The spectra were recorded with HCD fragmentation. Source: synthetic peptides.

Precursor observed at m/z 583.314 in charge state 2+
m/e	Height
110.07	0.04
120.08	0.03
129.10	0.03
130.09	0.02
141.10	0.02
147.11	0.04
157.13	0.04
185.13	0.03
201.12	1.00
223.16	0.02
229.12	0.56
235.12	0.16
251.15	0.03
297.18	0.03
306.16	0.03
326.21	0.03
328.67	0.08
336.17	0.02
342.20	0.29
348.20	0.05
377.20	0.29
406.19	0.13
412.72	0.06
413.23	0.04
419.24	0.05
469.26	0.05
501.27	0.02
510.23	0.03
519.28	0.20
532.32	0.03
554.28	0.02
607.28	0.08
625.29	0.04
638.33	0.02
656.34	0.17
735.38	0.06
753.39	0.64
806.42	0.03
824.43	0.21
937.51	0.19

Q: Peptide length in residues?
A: The peptide has 11 residues.

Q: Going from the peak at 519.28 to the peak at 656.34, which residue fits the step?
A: Taking the difference yields 137.06, in agreement with histidine (H), residue mass 137.06.

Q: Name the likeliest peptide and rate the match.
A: DILAPHIGSDK (99%)

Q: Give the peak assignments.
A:
| m/z | ion |
|---|---|
| 110.07 | immonium H |
| 129.10 | y1-H2O |
| 130.09 | y1-NH3 |
| 147.11 | y1 |
| 157.13 | internal-LA-CO |
| 185.13 | internal-LA |
| 201.12 | a2 |
| 223.16 | internal-HI-CO |
| 229.12 | b2 |
| 235.12 | internal-PH |
| 251.15 | internal-HI |
| 306.16 | internal-APH |
| 328.67 | y6 2+ |
| 342.20 | b3 |
| 348.20 | internal-PHI |
| 377.20 | y7 2+ |
| 406.19 | y4 |
| 412.72 | y8 2+ |
| 419.24 | internal-LAPH |
| 469.26 | y9 2+ |
| 501.27 | y5-H2O |
| 519.28 | y5 |
| 607.28 | internal-PHIGSD |
| 638.33 | y6-H2O |
| 656.34 | y6 |
| 735.38 | y7-H2O |
| 753.39 | y7 |
| 806.42 | y8-H2O |
| 824.43 | y8 |
| 937.51 | y9 |

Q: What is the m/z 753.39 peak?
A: The peak at m/z 753.39 is y7: the last 7 residues (PHIGSDK), charge 1+.

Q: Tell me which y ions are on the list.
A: y1, y4, y5, y6, y7, y8 and y9.

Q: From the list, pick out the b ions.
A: b2 and b3.